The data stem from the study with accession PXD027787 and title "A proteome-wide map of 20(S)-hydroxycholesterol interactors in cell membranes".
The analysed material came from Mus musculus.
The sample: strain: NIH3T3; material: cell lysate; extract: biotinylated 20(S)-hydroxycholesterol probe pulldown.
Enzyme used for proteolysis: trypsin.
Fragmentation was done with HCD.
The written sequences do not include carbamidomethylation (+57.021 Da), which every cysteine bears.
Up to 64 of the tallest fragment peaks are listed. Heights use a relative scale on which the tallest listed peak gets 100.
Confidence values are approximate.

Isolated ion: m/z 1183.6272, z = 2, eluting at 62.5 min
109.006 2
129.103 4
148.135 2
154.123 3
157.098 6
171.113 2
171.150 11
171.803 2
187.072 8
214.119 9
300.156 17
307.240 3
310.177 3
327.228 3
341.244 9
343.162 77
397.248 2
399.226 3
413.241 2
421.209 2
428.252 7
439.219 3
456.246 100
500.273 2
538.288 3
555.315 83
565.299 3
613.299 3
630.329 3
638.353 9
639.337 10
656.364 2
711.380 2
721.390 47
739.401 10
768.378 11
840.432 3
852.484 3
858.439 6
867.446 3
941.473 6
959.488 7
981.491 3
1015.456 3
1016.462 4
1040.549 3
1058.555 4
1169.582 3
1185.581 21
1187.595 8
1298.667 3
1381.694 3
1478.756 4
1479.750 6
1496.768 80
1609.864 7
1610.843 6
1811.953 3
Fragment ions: [(310.18, "y2 +YK"), (439.22, "y3 +E"), (538.29, "y4 +V"), (639.34, "y5 +T"), (768.38, "y6 +E"), (867.45, "y7 +V"), (981.49, "y8 +N"), (1185.58, "y10 +GF"), (1298.67, "y11 +I"), (1496.77, "y13 +PT"), (1609.86, "y14 +I"), (1811.95, "y16 +TT"), (157.10, "b1 +(+43.01)-L"), (214.12, "b2 +G"), (343.16, "b3 +E"), (456.25, "b4 +I"), (555.32, "b5 +V"), (656.36, "b6 +T"), (421.21, "y3-H2O"), (1381.69, "y12-H2O"), (1478.76, "y13-H2O"), (1479.75, "y13-NH3"), (638.35, "b6-H2O"), (739.40, "b7-H2O"), (852.48, "b8-H2O"), (129.10, "a1"), (428.25, "a4"), (171.11, "int IG"), (187.07, "int GE"), (300.16, "int GEI"), (399.23, "int GEIV"), (413.24, "int TTIP"), (630.33, "int PTIGFN")]
Assignment: (+43.01)-LGEIVTTIPTIGFNVETVEYK [good, 90%]
Modifications: carbamylation on the N-terminus
Chemical formula: C108H172N24O35
Calculated monoisotopic mass: 2365.2417 Da
Share of listed intensity explained: 78%
Bond coverage: 17 of 20
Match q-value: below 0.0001
Stretches of unproven order: P9-T10, G12-F13, Y20-K21